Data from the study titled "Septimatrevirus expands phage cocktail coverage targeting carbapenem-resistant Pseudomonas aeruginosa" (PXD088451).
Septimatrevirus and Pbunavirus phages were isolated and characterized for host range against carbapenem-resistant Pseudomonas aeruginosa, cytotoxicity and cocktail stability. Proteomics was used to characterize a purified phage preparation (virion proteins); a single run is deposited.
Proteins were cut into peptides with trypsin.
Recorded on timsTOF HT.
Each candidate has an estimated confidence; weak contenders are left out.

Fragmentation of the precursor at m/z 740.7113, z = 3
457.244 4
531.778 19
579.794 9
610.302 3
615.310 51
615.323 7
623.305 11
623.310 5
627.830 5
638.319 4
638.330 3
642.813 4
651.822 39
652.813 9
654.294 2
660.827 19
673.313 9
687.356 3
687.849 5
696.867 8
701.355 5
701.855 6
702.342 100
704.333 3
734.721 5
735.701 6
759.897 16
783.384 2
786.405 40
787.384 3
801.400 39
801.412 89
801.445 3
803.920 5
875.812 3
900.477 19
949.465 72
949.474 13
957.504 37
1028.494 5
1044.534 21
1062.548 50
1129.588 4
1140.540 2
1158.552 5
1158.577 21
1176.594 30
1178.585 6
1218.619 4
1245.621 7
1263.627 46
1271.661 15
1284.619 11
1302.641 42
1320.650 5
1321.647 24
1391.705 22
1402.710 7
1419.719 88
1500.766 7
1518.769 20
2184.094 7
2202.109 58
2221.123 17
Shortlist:
1) K[Carbamidomethyl]AATDEIYINSGVVSPDEVR | 60%
2) KAATD[Carbamidomethyl]EIYINSGVVSPDEVR | 5%
3) KAATDE[Carbamidomethyl]IYINSGVVSPDEVR | 5%
These differ only in where the modification sits.
Neutral mass: 2219.112 Da
Fragment assignments for the first candidate: 702.342 y6 | 801.412 y7 | 1419.719 b13 | 949.465 b8 | 615.310 y5 | 1062.548 b9 | 1263.627 b11 | 1302.641 b12-H2O | 786.405 b7 | 651.822 b12-H2O 2+ | 957.504 y9 | 1176.594 b10 | 1044.534 y10 | 1158.577 y11 | 1518.769 b14 | 660.827 b12 2+ | 900.477 y8 | 531.778 b9 2+ | 759.897 b14 2+ | 1271.661 y12 | 579.794 y11 2+ | 673.313 b6 | 1500.766 b14-H2O | 1245.621 b11-H2O | 701.855 b13-NH3 2+ | 701.355 b13-H2O 2+ | 623.310 b11-H2O 2+ | 1320.650 b12